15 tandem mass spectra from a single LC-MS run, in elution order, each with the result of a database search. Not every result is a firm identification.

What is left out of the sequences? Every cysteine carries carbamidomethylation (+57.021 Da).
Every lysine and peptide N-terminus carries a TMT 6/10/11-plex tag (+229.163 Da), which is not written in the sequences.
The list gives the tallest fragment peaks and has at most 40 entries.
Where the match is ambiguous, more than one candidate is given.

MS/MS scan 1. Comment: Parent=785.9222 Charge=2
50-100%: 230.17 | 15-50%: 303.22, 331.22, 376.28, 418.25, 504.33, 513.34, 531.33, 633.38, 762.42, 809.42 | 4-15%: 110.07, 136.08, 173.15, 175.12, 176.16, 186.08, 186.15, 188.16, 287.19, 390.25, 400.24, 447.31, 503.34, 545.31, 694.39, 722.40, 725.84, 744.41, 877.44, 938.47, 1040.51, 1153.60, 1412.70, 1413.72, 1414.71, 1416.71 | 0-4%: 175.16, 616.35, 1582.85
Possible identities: {"TSLYDEEGAK": "99%"}
Annotated peaks: [(136.08, "imm. Y"), (230.17, "tag ion"), (303.22, "a1"), (331.22, "b1"), (376.28, "y1"), (390.25, "a2"), (400.24, "b2-H2O"), (418.25, "b2"), (447.31, "y2"), (503.34, "a3"), (504.33, "y3"), (531.33, "b3"), (616.35, "y4-NH3"), (633.38, "y4"), (694.39, "b4"), (744.41, "y5-H2O"), (762.42, "y5"), (809.42, "b5"), (877.44, "y6"), (938.47, "b6"), (1040.51, "y7"), (1153.60, "y8")]

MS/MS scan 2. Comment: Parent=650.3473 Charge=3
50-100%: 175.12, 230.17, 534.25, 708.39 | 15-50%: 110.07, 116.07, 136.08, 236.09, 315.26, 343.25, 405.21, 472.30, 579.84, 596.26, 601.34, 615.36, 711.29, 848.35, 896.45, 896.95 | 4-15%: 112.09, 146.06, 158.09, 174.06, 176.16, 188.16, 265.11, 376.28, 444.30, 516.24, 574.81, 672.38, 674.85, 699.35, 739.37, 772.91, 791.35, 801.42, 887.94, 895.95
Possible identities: {"LEEAEKAADESE[+14.0157]R": "85%"}
Annotated peaks: [(112.09, "imm. R-NH3"), (158.09, "y1-NH3"), (175.12, "y1"), (230.17, "tag ion"), (315.26, "a1"), (343.25, "b1"), (405.21, "y3"), (444.30, "a2"), (472.30, "b2"), (516.24, "y4-H2O"), (534.25, "y4"), (574.81, "y8++"), (579.84, "b6++"), (601.34, "b3"), (615.36, "b7++"), (672.38, "b4"), (674.85, "y10++"), (708.39, "b9++"), (739.37, "y11++"), (772.91, "b10++"), (791.35, "y7"), (801.42, "b5")]

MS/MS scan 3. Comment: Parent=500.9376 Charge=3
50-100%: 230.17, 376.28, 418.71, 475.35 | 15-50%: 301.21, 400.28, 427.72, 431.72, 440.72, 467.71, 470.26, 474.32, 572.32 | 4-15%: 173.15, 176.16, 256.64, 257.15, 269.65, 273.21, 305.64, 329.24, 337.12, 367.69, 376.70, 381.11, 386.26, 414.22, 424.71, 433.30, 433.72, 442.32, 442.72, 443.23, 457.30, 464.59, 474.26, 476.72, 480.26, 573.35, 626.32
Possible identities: {"AVTDAVSDVK, carrying a calcium ion in place of two protons (+37.947 Da) at an undetermined site": "90%"}
Annotated peaks: [(230.17, "tag ion"), (273.21, "a1"), (301.21, "b1"), (376.28, "y1"), (400.28, "b2"), (443.23, "y6++"), (475.35, "y2")]

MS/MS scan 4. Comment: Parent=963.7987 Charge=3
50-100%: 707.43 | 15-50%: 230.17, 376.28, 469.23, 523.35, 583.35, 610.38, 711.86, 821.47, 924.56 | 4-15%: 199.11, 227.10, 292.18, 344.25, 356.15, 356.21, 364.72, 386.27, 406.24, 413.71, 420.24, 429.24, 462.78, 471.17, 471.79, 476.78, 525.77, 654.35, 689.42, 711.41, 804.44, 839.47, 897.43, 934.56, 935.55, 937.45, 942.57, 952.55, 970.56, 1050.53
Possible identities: {"RQS[+79.9663]QQLPEEDCM[+15.9949]QLNPSFK": "98%"}
Annotated peaks: [(199.11, "int. PE-CO"), (227.10, "int. PE"), (230.17, "tag ion"), (292.18, "b3-H3PO4++"), (356.15, "int. PEE"), (356.21, "b4-H3PO4++"), (376.28, "y1"), (386.27, "b1"), (420.24, "b5-H3PO4++"), (469.23, "b5++"), (471.17, "int. PEED"), (476.78, "b6-H3PO4++"), (523.35, "y2"), (525.77, "b6++"), (583.35, "b3-H3PO4"), (610.38, "y3"), (654.35, "b9-H3PO4++"), (689.42, "y4-H2O"), (707.43, "y4"), (711.41, "b4-H3PO4"), (711.86, "b10-H3PO4++"), (804.44, "y5-NH3"), (821.47, "y5"), (839.47, "b5-H3PO4"), (934.56, "y6"), (937.45, "b5"), (952.55, "b6-H3PO4"), (1050.53, "b6")]

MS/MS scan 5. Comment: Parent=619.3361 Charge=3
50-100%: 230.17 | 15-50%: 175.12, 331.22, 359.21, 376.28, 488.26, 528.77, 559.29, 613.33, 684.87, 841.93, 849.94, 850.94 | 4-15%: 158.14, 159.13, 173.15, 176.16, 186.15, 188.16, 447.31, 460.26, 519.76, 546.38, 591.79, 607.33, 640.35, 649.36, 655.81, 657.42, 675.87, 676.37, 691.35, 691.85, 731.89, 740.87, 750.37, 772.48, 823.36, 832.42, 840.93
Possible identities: {"EEAPPPPVPEVAK, carrying a calcium ion in place of two protons (+37.947 Da) at an undetermined site": "90%"}
Annotated peaks: [(230.17, "tag ion"), (331.22, "a1"), (359.21, "b1"), (376.28, "y1"), (447.31, "y2"), (460.26, "a2"), (488.26, "b2"), (546.38, "y3"), (559.29, "b3"), (613.33, "prec-H2O+++"), (640.35, "y10-H2O++"), (649.36, "y10++"), (675.87, "y11-H2O++"), (676.37, "y11-H2O++ iso1"), (684.87, "y11++")]

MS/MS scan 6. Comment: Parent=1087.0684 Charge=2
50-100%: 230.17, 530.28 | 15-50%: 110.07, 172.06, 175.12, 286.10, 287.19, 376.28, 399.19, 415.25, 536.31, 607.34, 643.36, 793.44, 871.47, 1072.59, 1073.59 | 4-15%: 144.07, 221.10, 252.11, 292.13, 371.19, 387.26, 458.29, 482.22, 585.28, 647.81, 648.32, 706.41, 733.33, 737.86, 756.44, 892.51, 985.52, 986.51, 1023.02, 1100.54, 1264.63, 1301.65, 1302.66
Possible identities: {"GQDLIDNN[+0.9840]GHYQVIVTR via the M+1 peak": "90%"}
Annotated peaks: [(110.07, "imm. H"), (175.12, "y1"), (230.17, "tag ion"), (287.19, "b1"), (292.13, "int. YQ"), (387.26, "a2"), (415.25, "b2"), (530.28, "b3"), (643.36, "b4"), (647.81, "b10++"), (648.32, "b10++ iso1"), (756.44, "b5"), (871.47, "b6"), (985.52, "b7"), (1072.59, "y9"), (1073.59, "y9 iso1"), (1100.54, "b8"), (1301.65, "y11"), (1302.66, "y11 iso1")]

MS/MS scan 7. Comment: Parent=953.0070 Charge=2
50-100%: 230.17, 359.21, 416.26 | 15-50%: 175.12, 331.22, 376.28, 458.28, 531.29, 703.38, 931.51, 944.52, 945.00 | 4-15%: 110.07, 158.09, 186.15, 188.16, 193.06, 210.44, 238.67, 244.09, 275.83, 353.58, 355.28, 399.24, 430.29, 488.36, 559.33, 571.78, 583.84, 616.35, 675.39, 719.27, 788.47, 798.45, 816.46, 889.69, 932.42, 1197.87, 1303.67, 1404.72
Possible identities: {"EVTGSIQ[+0.9840]LCRDAGIR": "60%", "EVTGSIQLCRDAGIR via the M+1 peak": "30%"}
A deamidated peptide is hard to tell from a heavier isotope of the unmodified one.
Annotated peaks for the leading candidate: [(158.09, "y1-NH3"), (175.12, "y1"), (230.17, "tag ion"), (244.09, "int. DAG"), (331.22, "a1"), (359.21, "b1"), (399.24, "y4-NH3"), (416.26, "y4"), (430.29, "a2"), (458.28, "b2"), (531.29, "y5"), (559.33, "b3"), (616.35, "b4"), (675.39, "a5"), (703.38, "b5"), (788.47, "a6"), (798.45, "b6-H2O"), (816.46, "b6")]

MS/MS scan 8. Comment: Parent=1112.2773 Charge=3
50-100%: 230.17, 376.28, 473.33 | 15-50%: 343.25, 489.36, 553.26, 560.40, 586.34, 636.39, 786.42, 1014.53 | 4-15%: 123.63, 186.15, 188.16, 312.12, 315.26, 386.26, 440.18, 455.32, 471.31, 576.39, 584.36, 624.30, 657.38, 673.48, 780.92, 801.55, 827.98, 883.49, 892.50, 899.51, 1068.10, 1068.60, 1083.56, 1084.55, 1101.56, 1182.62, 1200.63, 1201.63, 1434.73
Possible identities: {"LQDAELDSVPKEPSSTVNTEVYPK via the M+1 peak": "95%"}
Annotated peaks: [(230.17, "tag ion"), (315.26, "a1"), (343.25, "b1"), (376.28, "y1"), (455.32, "y2-H2O"), (471.31, "b2"), (473.33, "y2"), (584.36, "int. PKE"), (586.34, "b3"), (636.39, "y3"), (657.38, "b4"), (786.42, "b5"), (827.98, "b11++"), (883.49, "b12-H2O++"), (892.50, "b12++"), (899.51, "b6"), (1014.53, "b7"), (1083.56, "b8-H2O"), (1084.55, "b8-H2O iso1"), (1101.56, "b8"), (1182.62, "b9-H2O"), (1200.63, "b9"), (1201.63, "b9 iso1")]

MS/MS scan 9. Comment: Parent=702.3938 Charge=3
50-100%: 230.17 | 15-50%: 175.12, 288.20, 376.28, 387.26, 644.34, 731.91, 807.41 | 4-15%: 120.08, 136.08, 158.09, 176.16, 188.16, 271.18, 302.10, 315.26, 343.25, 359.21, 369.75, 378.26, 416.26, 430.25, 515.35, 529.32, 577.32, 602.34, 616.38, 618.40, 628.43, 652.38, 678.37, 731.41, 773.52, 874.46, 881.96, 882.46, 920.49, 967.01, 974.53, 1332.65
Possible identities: {"IGEDYISD[-18.0106]LDQLRK": "40%", "IGEDYISDLD[-18.0106]QLRK": "40%", "IGEDYIS[-18.0106]DLDQLRK": "10%"}
The doubt is over which residue is modified.
Annotated peaks for the leading candidate: [(136.08, "imm. Y"), (230.17, "tag ion"), (302.10, "int. GED"), (315.26, "a1"), (343.25, "b1"), (376.28, "y1"), (387.26, "y4++"), (515.35, "y2-NH3"), (529.32, "b3"), (628.43, "y3-NH3"), (644.34, "b4"), (731.41, "y10++"), (731.91, "y10++ iso1"), (773.52, "y4"), (807.41, "b5"), (881.96, "y13++"), (882.46, "y13++ iso1"), (920.49, "b6"), (1332.65, "b10")]

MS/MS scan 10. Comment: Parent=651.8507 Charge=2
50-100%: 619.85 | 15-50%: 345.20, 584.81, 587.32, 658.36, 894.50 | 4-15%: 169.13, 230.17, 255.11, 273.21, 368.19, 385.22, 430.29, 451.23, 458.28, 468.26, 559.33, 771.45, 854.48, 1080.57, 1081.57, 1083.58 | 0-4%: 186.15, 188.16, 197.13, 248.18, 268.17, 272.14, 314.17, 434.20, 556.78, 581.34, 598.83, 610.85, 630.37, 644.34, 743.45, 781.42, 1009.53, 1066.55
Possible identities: {"DLEALM[+15.9949]LD[-18.0106]R": "85%"}
Annotated peaks: [(230.17, "tag ion"), (255.11, "y2-NH3"), (272.14, "y2"), (314.17, "y5-H2O++"), (345.20, "b1"), (368.19, "y3-NH3"), (385.22, "y3"), (430.29, "a2"), (458.28, "b2"), (468.26, "y4-CH4SO"), (559.33, "a3"), (581.34, "y5-CH4SO"), (587.32, "b3"), (619.85, "prec-CH4SO++"), (630.37, "a4"), (658.36, "b4"), (743.45, "a5"), (771.45, "b5"), (781.42, "y7-CH4SO"), (854.48, "b6-CH4SO"), (894.50, "y8-CH4SO")]

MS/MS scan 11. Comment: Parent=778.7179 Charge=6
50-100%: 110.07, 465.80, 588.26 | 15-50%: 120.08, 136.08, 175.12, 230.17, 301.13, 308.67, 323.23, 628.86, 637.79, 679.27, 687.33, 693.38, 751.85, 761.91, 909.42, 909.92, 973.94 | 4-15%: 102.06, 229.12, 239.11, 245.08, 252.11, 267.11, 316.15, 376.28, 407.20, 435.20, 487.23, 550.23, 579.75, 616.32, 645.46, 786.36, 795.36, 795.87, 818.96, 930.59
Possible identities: {"RDDNNESDVVESLDEIYHTGTFAQIHEM[+15.9949]QDLGDKLR via the M+3 peak": "80%"}
Annotated peaks: [(102.06, "imm. E"), (110.07, "imm. H"), (120.08, "imm. F"), (136.08, "imm. Y"), (175.12, "y1"), (229.12, "int. VE"), (230.17, "tag ion"), (239.11, "int. HT"), (245.08, "int. DE"), (267.11, "int. HE"), (301.13, "int. YH"), (308.67, "b3++"), (316.15, "int. VES"), (323.23, "y3++"), (465.80, "y6++"), (487.23, "b6++"), (588.26, "b8++"), (616.32, "b3"), (637.79, "b9++"), (645.46, "y3"), (687.33, "b10++"), (751.85, "b11++"), (786.36, "b12-H2O++"), (795.36, "b12++"), (795.87, "b12++ iso1"), (909.42, "b14++"), (909.92, "b14++ iso1"), (930.59, "y6"), (973.94, "b15++")]

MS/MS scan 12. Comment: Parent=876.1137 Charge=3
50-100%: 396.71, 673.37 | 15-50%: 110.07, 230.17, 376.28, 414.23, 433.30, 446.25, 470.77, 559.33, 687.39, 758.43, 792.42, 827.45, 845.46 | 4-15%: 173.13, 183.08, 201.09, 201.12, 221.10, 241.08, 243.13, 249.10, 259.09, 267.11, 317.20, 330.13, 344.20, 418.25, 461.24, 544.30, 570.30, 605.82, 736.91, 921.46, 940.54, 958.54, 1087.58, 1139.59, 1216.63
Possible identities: {"SELQASLEEAEASLEHE[-18.0106]EGK": "45%", "SELQASLEEAEASLEHEE[-18.0106]GK": "45%"}
The doubt is over which residue is modified.
Annotated peaks for the leading candidate: [(110.07, "imm. H"), (173.13, "int. SL-CO"), (183.08, "int. EA-H2O"), (201.09, "int. EA"), (201.12, "int. SL"), (221.10, "int. HE[-18.0106]-CO"), (230.17, "tag ion"), (241.08, "int. E[-18.0106]E"), (243.13, "int. EL"), (249.10, "int. HE[-18.0106]"), (259.09, "int. EE"), (267.11, "int. EH"), (317.20, "b1"), (330.13, "int. EEA"), (376.28, "y1"), (396.71, "y5-H2O++"), (418.25, "a2"), (433.30, "y2"), (446.25, "b2"), (461.24, "y6-H2O++"), (559.33, "b3"), (570.30, "y8++"), (605.82, "y9++"), (673.37, "y4"), (687.39, "b4"), (758.43, "b5"), (792.42, "y5-H2O"), (827.45, "b6-H2O"), (845.46, "b6"), (921.46, "y6-H2O"), (940.54, "b7-H2O"), (958.54, "b7"), (1087.58, "b8"), (1139.59, "y8"), (1216.63, "b9")]

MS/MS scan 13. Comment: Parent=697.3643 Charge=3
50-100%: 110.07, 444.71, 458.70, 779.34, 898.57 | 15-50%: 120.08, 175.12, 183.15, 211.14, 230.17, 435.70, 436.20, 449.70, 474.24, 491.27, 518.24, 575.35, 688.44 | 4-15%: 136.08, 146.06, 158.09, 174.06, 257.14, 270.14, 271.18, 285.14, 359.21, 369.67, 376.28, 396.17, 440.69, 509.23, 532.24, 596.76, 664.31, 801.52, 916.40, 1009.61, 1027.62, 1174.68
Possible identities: {"EDW[+3.9949]DHFEPLLSSLLR": "90%"}
Annotated peaks: [(110.07, "imm. H"), (120.08, "imm. F"), (158.09, "y1-NH3"), (175.12, "y1"), (183.15, "int. PL-CO"), (211.14, "int. PL"), (230.17, "tag ion"), (257.14, "int. HF-CO"), (271.18, "y2-NH3"), (285.14, "int. HF"), (359.21, "b1"), (449.70, "b5-H2O++"), (458.70, "b5++"), (474.24, "b2"), (532.24, "b6++"), (575.35, "y5"), (596.76, "b7++"), (664.31, "b3"), (688.44, "y6"), (779.34, "b4"), (801.52, "y7"), (898.57, "y8"), (916.40, "b5"), (1009.61, "y9-H2O"), (1027.62, "y9"), (1174.68, "y10")]

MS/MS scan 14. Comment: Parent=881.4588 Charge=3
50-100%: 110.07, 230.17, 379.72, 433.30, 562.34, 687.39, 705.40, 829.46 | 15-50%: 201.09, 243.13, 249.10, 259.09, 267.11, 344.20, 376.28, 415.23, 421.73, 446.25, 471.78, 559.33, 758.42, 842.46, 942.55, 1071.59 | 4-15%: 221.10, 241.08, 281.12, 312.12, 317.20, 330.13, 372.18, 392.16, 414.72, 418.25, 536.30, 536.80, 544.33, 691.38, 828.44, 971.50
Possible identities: {"SELQAALEEAEASLEHE[+14.0157]EGK": "70%", "SELQAALEEAEASLE[+14.0157]HEEGK": "15%"}
The doubt is over which residue is modified.
Annotated peaks for the leading candidate: [(110.07, "imm. H"), (201.09, "int. EA"), (230.17, "tag ion"), (241.08, "int. EE-H2O"), (243.13, "int. EL"), (249.10, "int. EH-H2O"), (259.09, "int. EE"), (267.11, "int. EH"), (281.12, "int. HE[+14.0157]"), (312.12, "int. EEA-H2O"), (317.20, "b1"), (330.13, "int. EEA"), (344.20, "y4-H2O++"), (372.18, "int. LEE"), (376.28, "y1"), (418.25, "a2"), (421.73, "y5++"), (433.30, "y2"), (446.25, "b2"), (544.33, "y3-H2O"), (559.33, "b3"), (562.34, "y3"), (687.39, "b4"), (705.40, "y4"), (758.42, "b5"), (829.46, "b6"), (842.46, "y5"), (942.55, "b7"), (971.50, "y6"), (1071.59, "b8")]

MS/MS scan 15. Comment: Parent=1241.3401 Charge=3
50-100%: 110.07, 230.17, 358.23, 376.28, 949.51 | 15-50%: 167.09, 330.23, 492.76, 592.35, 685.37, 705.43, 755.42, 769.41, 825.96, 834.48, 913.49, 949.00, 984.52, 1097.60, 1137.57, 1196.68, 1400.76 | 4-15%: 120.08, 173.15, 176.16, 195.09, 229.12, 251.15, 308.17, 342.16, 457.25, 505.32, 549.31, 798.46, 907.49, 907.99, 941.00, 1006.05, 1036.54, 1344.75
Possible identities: {"QPTELDALVFGHLYTILTTQLTSDELSEK via the M+1 peak": "98%"}
Annotated peaks: [(110.07, "imm. H"), (120.08, "imm. F"), (167.09, "int. GH-CO"), (195.09, "int. GH"), (229.12, "int. LD"), (230.17, "tag ion"), (251.15, "int. HL"), (308.17, "int. GHL"), (330.23, "a1"), (342.16, "int. FGH"), (358.23, "b1"), (376.28, "y1"), (505.32, "y2"), (592.35, "y3"), (685.37, "b4"), (705.43, "y4"), (769.41, "b12++"), (798.46, "b5"), (825.96, "b13++"), (834.48, "y5"), (907.49, "b14++"), (907.99, "b14++ iso1"), (913.49, "b6"), (949.00, "b15-H2O++"), (949.51, "y6"), (984.52, "b7"), (1006.05, "b16-NH3++"), (1036.54, "y7"), (1097.60, "b8"), (1137.57, "y8"), (1196.68, "b9"), (1400.76, "b11")]

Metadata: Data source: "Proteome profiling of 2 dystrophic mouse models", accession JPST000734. Species: Mus musculus. Sample conditions: strain: C57BL/6 background; material: tibialis anterior muscle; health: mixed: healthy and Duchenne muscular dystrophy models; time: 80 weeks of age; multiplexed genotypes: wild type, mdx, mdx52 (3 mice each); fraction: IEF fraction 30. Digestion enzyme: trypsin. The instrument in this experiment was Q Exactive; ions were fragmented by HCD.